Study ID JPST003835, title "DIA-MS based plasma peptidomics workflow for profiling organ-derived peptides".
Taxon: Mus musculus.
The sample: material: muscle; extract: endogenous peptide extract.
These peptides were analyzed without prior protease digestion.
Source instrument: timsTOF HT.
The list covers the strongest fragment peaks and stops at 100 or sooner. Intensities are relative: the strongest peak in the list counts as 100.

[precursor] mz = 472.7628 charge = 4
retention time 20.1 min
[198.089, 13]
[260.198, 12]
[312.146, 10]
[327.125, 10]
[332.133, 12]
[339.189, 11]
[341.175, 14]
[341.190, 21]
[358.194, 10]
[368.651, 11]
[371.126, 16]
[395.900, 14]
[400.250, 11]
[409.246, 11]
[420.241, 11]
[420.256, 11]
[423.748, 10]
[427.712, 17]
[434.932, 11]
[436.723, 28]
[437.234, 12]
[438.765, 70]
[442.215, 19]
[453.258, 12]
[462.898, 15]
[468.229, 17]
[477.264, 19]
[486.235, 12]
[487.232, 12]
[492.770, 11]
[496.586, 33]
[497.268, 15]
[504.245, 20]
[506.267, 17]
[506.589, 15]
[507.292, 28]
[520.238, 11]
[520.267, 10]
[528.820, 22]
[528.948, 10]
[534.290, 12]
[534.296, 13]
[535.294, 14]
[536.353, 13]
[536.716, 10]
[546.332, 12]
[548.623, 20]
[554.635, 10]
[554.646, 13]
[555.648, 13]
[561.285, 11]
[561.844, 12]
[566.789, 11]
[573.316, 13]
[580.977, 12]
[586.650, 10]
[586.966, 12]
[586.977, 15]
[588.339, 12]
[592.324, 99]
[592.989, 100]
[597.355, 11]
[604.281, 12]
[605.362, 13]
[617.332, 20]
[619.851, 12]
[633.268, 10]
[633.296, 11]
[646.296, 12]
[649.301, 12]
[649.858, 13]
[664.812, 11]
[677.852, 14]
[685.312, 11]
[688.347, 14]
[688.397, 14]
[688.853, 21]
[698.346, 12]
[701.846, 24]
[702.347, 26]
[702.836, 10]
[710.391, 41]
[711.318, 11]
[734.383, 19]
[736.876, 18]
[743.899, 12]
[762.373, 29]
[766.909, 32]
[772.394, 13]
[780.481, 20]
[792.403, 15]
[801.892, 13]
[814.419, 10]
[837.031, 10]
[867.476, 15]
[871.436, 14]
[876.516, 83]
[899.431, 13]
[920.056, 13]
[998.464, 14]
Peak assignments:
592.324	y15³⁺
876.516	y7
438.765	y7²⁺
766.909	y12²⁺
762.373	b7
507.292	y8²⁺
617.332	internal PDKYI
504.245	internal PDKY
734.383	a7
573.316	y14³⁺
536.353	y4
619.851	y10-NH3²⁺
260.198	y2
604.281	b11-NH3²⁺
520.238	internal NYEL
Shortlist:
1. LGGKNYELHPDKYILK | high, 99%
Modifications: none | Mass error: -1.8 ppm | Intensity explained: 27% | Bond coverage: 8 of 15 | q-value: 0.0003 | Precursor neutral mass: 1887.022 Da